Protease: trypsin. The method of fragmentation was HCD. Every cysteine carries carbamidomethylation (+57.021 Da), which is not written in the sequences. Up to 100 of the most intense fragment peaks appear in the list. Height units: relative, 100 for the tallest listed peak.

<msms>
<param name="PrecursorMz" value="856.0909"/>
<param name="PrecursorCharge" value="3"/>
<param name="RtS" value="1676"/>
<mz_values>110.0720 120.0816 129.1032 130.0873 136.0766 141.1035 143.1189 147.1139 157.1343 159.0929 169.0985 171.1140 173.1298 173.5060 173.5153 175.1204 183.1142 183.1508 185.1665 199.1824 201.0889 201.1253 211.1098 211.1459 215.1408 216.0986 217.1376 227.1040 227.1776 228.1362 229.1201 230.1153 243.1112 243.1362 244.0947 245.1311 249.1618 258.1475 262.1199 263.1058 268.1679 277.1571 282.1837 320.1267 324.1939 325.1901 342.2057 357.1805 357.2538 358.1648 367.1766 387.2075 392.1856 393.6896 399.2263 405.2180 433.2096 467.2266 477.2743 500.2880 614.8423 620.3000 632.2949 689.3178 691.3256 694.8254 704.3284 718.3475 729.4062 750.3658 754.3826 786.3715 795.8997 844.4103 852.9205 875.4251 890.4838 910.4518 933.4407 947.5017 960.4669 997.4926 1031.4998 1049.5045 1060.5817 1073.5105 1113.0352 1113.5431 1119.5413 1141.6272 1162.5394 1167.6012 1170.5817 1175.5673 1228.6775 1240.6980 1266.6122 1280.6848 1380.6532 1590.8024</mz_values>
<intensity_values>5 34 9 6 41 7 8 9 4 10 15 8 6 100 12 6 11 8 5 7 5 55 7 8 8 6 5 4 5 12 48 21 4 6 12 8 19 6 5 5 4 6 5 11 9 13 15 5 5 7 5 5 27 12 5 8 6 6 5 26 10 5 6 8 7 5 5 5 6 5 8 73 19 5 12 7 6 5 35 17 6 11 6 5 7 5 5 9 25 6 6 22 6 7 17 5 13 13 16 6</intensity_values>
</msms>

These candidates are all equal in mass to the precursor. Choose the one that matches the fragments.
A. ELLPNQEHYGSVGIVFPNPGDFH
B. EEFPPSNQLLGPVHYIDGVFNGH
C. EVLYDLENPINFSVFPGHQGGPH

Candidate C: EVLYDLENPINFSVFPGHQGGPH. Tally of matched b and y ions: 2 for A, 1 for B and 18 for C.

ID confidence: 0.99
Fragment assignments:
367.1766 → y4
632.2949 → y6
689.3178 → y7
786.3715 → y8
393.6896 → y8++
933.4407 → y9
467.2266 → y9++
1119.5413 → y11
1266.6122 → y12
1380.6532 → y13
1590.8024 → y15
795.8997 → y15++
852.9205 → y16++
1031.4998 → y19++
1113.0352 → y20++
229.1201 → b2
342.2057 → b3
620.3000 → b5
211.1098 → b2-H2O
324.1939 → b3-H2O
844.4103 → b7-H2O
201.1253 → a2
243.1112 → internal-QGG
325.1901 → internal-NPI
357.1805 → internal-LEN
358.1648 → internal-DLE
392.1856 → internal-LYD
110.0720 → imm. H
120.0816 → imm. F
136.0766 → imm. Y
1113.5431 → y20++ iso1